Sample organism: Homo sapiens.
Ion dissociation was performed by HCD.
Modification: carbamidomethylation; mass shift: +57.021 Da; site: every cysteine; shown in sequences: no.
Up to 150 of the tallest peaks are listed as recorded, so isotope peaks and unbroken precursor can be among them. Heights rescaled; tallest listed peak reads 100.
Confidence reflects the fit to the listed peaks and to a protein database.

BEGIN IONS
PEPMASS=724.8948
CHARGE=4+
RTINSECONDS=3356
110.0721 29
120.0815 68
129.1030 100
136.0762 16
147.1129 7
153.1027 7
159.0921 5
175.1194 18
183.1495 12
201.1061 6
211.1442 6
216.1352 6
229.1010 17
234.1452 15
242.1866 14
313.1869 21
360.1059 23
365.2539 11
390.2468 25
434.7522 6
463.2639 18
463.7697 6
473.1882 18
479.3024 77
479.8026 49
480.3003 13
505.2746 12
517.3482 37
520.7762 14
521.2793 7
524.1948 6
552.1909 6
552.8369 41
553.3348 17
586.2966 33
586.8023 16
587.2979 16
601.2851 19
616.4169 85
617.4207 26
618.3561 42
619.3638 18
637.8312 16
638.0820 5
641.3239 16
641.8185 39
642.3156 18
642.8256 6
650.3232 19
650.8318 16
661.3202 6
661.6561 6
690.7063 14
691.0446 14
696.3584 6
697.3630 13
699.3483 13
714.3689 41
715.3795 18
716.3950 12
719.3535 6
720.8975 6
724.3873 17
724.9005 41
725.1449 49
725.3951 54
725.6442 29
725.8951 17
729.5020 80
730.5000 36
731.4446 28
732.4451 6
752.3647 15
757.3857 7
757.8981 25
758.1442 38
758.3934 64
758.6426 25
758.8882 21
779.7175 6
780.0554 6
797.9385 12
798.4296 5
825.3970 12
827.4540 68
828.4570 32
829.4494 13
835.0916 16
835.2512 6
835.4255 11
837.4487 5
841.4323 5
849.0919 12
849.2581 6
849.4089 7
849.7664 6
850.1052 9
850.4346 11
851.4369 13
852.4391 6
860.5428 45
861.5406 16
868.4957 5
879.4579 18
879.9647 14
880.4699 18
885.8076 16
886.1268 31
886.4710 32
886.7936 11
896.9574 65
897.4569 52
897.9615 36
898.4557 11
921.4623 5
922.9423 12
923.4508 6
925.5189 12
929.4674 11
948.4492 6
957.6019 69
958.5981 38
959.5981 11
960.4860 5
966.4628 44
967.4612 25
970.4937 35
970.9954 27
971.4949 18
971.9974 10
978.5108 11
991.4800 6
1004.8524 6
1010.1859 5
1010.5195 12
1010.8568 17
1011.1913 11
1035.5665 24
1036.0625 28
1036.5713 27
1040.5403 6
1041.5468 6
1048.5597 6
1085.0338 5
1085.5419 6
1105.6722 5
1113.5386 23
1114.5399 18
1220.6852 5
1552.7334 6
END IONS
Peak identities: {"517.3482": "y4", "616.4169": "y5 +V", "729.5020": "y6 +I", "365.2539": "y6²⁺", "860.5428": "y7 +M", "957.6019": "y8 +P", "479.3024": "y8²⁺", "552.8369": "y9²⁺ +F", "797.9385": "y13²⁺", "1035.5665": "y17²⁺", "690.7063": "y17³⁺", "885.8076": "y22³⁺", "242.1866": "b2 +LK", "601.2851": "b5 +DED", "714.3689": "b6 +L", "827.4540": "b7 +L", "896.9574": "b15²⁺", "970.4937": "b16²⁺ +F", "696.3584": "b6-H2O", "724.9005": "prec⁴⁺", "183.1495": "internal LP-CO", "201.1061": "internal PM-CO", "211.1442": "internal LP", "216.1352": "internal SK", "229.1010": "internal PM", "313.1869": "internal PSK", "360.1059": "internal DED", "473.1882": "internal DEDL", "752.3647": "internal PSKYFE", "120.0815": "imm F", "136.0762": "imm Y", "479.8026": "y8²⁺ iso1", "480.3003": "y8²⁺ iso2", "553.3348": "y9²⁺ iso1", "617.4207": "y5 iso1", "691.0446": "y17³⁺ iso1", "725.1449": "prec⁴⁺ iso1", "725.3951": "prec⁴⁺ iso2", "725.6442": "prec⁴⁺ iso3", "730.5000": "y6 iso1", "828.4570": "b7 iso1", "861.5406": "y7 iso1", "897.4569": "b15²⁺ iso1", "897.9615": "b15²⁺ iso2", "898.4557": "b15²⁺ iso3", "958.5981": "y8 iso1", "959.5981": "y8 iso2", "970.9954": "b16²⁺ iso1", "971.4949": "b16²⁺ iso2", "971.9974": "b16²⁺ iso3", "1036.0625": "y17²⁺ iso1", "1036.5713": "y17²⁺ iso2"}
Sequence: LKDEDLLPSKYFEVDFPMIVTRKL
Estimated confidence: 0.98
Alternatives: none
PTMs: none
Molecular formula: C135H214N30O38S
Bond coverage: 11 of 23
Species: Homo sapiens
Precursor neutral mass: 2895.550 Da
Residues whose order the peaks leave open: L1-K2, D3-D5, P8-Y11, F12-D15, T21-L24